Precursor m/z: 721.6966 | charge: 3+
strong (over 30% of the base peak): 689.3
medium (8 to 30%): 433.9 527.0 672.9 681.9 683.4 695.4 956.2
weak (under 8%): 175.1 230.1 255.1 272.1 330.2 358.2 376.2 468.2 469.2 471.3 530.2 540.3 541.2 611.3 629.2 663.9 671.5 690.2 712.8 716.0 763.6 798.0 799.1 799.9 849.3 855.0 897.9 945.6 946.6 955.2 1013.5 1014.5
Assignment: (+229.16)-QLS(+79.97)ALSSDGEGQGRPVPR
Confidence: low, 50%
Alternative assignments: (+229.16)-QLSALS(+79.97)SDGEGQGRPVPR [very low, 30%]; (+229.16)-QLSALSS(+79.97)DGEGQGRPVPR [very low, 15%]
Protein's organism: Homo sapiens
Interpreted peaks for the leading candidate:
mz,ion
689.3,p-H3PO4^3+
527.0,y10^2+
433.9,y8^2+
358.2,b1
468.2,y4
716.0,p-H2O^3+
798.0,y16-H3PO4^2+
763.6,y15^2+
1013.5,b8-H3PO4
330.2,a1
540.3,b3-H3PO4
897.9,b16-H3PO4^2+
175.1,y1
671.5,y13^2+
469.2,y4 M+1

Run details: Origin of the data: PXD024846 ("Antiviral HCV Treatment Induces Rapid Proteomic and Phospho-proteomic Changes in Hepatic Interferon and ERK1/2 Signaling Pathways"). The sample is from Homo sapiens. Recorded for this sample: material: liver biopsy; clinical group: chronic hepatitis C virus infection; treatment: before and after direct-acting antiviral therapy mixed in TMT plex. The instrument was Orbitrap Fusion. Fragment masses are of low resolution, good to about 0.5 m/z.